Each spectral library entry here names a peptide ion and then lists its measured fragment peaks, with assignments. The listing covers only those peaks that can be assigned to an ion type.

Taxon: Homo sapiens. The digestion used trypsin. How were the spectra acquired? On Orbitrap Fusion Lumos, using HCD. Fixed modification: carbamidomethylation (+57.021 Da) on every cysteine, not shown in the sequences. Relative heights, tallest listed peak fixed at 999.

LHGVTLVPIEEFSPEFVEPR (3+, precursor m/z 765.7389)
[175.118,49] [y1]
[183.149,165] [int PI-CO]
[195.120,41] [b4-H2O^2+]
[199.108,57] [int PE-CO]
[211.144,133] [int PI]
[227.103,88] [int PE]
[235.108,68] [int FS]
[251.149,50] [b2]
[259.092,79] [int EE]
[272.171,424] [y2]
[308.172,45] [b3]
[340.187,236] [int PIE]
[374.171,54] [int PEF]
[401.212,139] [y3]
[409.250,96] [b8^2+]
[437.227,230] [y7^2+]
[469.230,209] [int PIEE]
[500.284,107] [y4]
[603.360,104] [b6-H2O]
[621.372,313] [b6]
[647.351,198] [y5]
[692.446,151] [a7]
[702.431,135] [b7-H2O]
[703.327,71] [int PIEEFS]
[720.440,999] [b7]
[776.391,107] [y6]
[873.445,909] [y7]
[930.577,98] [b9]
[960.477,568] [y8]
[1059.609,70] [b10]
[1107.544,276] [y9]
[1188.661,144] [b11]
[1218.581,71] [y10-H2O]
[1236.587,170] [y10]
[1365.633,157] [y11]
[1575.774,62] [y13]
ID confidence: very strong, 99%

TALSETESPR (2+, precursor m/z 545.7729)
[145.097,337] [a2]
[155.081,34] [b2-H2O]
[173.092,496] [b2]
[173.128,56] [int LS-CO]
[175.119,94] [y1]
[183.113,30] [int LS-H2O]
[201.123,77] [int LS]
[217.082,26] [int SE]
[255.145,32] [y2-NH3]
[272.171,60] [y2]
[286.176,96] [b3]
[359.204,121] [y3]
[394.182,30] [y7-H2O^2+]
[450.724,35] [y8-H2O^2+]
[451.230,40] [y8-H2O^2+ M+1]
[459.729,41] [y8^2+]
[484.241,34] [b5-H2O]
[488.246,96] [y4]
[536.771,27] [precursor-H2O^2+]
[589.294,275] [y5]
[718.336,257] [y6]
[787.356,75] [y7-H2O]
[805.367,999] [y7]
[900.440,35] [y8-H2O]
[918.450,525] [y8]
[989.483,42] [y9]
ID confidence: very strong, 99%

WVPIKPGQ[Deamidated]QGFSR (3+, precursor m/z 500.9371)
[127.086,35] [int PG-CO]
[155.081,45] [int PG]
[159.092,107] [imm W]
[175.119,89] [y1]
[183.149,258] [int PI-CO]
[197.128,33] [int VP]
[211.144,119] [int PI]
[242.187,64] [int IK]
[258.160,460] [a2]
[286.155,70] [b2]
[339.240,58] [int PIK]
[405.889,126] [y11^3+]
[439.213,83] [y8^2+]
[466.242,48] [y4]
[494.257,30] [y9-H2O^2+]
[494.749,29] [y9-NH3^2+]
[503.261,294] [y9^2+]
[559.804,39] [y10^2+]
[594.302,34] [y5]
[608.330,282] [y11^2+]
[780.370,49] [y7]
[860.398,34] [y8-NH3]
[877.421,999] [y8]
[1005.518,93] [y9]
ID confidence: strong, 90%
Next best: WVPIKPGQQ[Deamidated]GFSR - very weak, 5%

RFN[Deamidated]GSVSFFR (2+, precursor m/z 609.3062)
[120.081,227] [imm F]
[157.109,74] [y1-H2O]
[175.119,207] [y1]
[304.177,129] [b2]
[305.161,87] [y2-NH3]
[322.188,102] [y2]
[402.178,60] [b3-NH3]
[419.204,878] [b3]
[600.297,88] [precursor-H2O^2+]
[600.793,527] [precursor-NH3^2+]
[799.410,999] [y7]
[868.433,74] [a8]
[896.427,184] [b8]
[914.436,225] [y8]
[1015.497,68] [a9]
[1043.494,117] [b9]
[1061.503,139] [y9]
ID confidence: very strong, 99%

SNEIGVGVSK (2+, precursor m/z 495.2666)
[102.055,18] [imm E]
[129.102,64] [y1-H2O]
[147.113,44] [y1]
[174.087,43] [a2]
[184.072,18] [b2-H2O]
[185.056,119] [b2-NH3]
[202.082,418] [b2]
[216.134,35] [y2-H2O]
[234.145,184] [y2]
[244.093,41] [int NE]
[303.130,24] [a3]
[313.114,25] [b3-H2O]
[313.187,42] [int GVGV]
[314.099,143] [b3-NH3]
[331.125,385] [b3]
[333.214,31] [y3]
[372.225,24] [y4-H2O]
[390.235,203] [y4]
[416.215,17] [a4]
[427.183,42] [b4-NH3]
[444.209,31] [b4]
[484.205,22] [b5-NH3]
[486.757,20] [precursor-NH3^2+]
[489.303,69] [y5]
[528.315,18] [y6-H2O]
[546.325,999] [y6]
[659.409,463] [y7]
[770.440,70] [y8-H2O]
[788.451,393] [y8]
ID confidence: very strong, 99%